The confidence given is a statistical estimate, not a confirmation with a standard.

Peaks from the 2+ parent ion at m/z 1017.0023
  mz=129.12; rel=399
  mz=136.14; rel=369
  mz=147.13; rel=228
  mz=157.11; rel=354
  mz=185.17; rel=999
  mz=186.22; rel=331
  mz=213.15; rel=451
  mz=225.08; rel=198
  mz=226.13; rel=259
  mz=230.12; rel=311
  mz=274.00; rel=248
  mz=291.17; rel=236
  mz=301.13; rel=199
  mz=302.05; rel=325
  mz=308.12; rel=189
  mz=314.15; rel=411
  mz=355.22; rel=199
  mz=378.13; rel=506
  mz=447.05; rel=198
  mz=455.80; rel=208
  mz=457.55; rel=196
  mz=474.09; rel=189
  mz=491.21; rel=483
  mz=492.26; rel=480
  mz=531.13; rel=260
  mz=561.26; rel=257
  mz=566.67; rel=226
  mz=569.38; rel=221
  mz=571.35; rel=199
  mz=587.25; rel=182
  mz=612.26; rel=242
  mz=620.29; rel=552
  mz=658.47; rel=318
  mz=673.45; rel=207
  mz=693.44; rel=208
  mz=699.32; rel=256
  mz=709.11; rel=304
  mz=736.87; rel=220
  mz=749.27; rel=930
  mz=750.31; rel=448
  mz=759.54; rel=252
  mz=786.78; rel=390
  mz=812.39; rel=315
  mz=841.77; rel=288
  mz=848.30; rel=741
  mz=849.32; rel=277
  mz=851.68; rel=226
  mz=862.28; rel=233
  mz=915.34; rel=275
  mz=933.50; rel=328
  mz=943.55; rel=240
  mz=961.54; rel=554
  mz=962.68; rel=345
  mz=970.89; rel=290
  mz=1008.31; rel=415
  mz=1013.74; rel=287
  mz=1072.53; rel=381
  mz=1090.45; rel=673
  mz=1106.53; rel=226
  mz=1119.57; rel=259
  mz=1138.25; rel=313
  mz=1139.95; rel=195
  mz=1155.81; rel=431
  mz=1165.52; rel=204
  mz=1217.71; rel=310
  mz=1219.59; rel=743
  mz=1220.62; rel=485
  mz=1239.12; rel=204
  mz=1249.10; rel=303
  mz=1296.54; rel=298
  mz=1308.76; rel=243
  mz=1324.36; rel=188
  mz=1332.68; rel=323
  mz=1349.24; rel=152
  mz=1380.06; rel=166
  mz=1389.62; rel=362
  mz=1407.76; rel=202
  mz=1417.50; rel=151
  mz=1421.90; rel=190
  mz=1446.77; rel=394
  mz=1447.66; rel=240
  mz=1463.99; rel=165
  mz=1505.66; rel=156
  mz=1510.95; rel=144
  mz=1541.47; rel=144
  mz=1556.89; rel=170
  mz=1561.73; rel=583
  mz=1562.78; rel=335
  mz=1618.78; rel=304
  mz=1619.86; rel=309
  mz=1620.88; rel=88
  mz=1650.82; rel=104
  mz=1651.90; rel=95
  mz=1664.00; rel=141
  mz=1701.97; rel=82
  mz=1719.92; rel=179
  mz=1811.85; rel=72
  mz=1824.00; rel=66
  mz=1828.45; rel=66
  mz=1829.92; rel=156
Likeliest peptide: LAETGDGGLEELVEELSSGK - 99%
Mods: none
Formula: C85H141N21O36
Theoretical neutral mass: 2031.9848 Da
Mass error: +2.6 ppm
Matched intensity: 48%
Bond coverage: 18 of 19
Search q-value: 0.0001
Neutral mass: 2031.990 Da
Residues the ladder does not order: L1-A2
Marked peaks:
| m/z | ion |
|---|---|
| 147.13 | y1 |
| 291.17 | y3 |
| 378.13 | y4 |
| 491.21 | y5 |
| 620.29 | y6 |
| 749.27 | y7 |
| 848.30 | y8 |
| 961.54 | y9 |
| 1090.45 | y10 |
| 1219.59 | y11 |
| 1332.68 | y12 |
| 1389.62 | y13 |
| 1446.77 | y14 |
| 1561.73 | y15 |
| 1618.78 | y16 |
| 1719.92 | y17 |
| 185.17 | b2 |
| 314.15 | b3 |
| 587.25 | b6 |
| 1072.53 | b11 |
| 1829.92 | b18 |
| 129.12 | y1-H2O |
| 569.38 | b6-H2O |
| 1811.85 | b18-H2O |
| 157.11 | a2 |
| 943.55 | b10 or y9-H2O |
| 1008.31 | parent-H2O++ |
| 750.31 | y7 isotope |
| 849.32 | y8 isotope |
| 962.68 | y9 isotope |
| 1220.62 | y11 isotope |
| 1447.66 | y14 isotope |
| 1562.78 | y15 isotope |
| 1619.86 | y16 isotope |

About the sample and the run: The sample derives from Xenopus laevis. Sample conditions: material: egg extract; extract: biotinylated H3.3 N-terminal tail peptide pull-down, streptavidin beads. The protein sample was treated with trypsin for digestion. Note that the data were acquired on Orbitrap Fusion with HCD fragmentation. Fragment masses are of low resolution, good to about 0.5 m/z.